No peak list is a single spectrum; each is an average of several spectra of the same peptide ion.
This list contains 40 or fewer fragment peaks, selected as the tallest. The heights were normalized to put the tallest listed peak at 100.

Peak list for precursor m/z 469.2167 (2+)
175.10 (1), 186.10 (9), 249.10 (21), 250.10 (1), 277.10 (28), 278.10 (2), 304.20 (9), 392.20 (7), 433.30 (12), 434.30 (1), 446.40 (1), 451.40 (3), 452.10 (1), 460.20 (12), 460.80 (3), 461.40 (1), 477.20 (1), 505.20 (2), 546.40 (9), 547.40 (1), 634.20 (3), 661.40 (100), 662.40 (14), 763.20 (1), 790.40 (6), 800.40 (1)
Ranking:
1. FEDLEER | 0.99
Modifications: none
Matched intensity: 90%
Bonds covered: 5 of 6
Residues the ladder does not order: E6-R7
Ion assignments: 249.10 [a2], 277.10 [b2], 304.20 [y2], 392.20 [b3], 433.30 [y3], 434.30 [y3+i], 460.20 [precursor-18^2], 505.20 [b4], 546.40 [y4], 547.40 [y4+i], 634.20 [b5], 661.40 [y5], 662.40 [y5+i], 790.40 [y6]

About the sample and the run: The sample derives from Gallus gallus. Acquired with CID fragmentation. Fragments were measured at unit resolution, so match them within 0.5 m/z.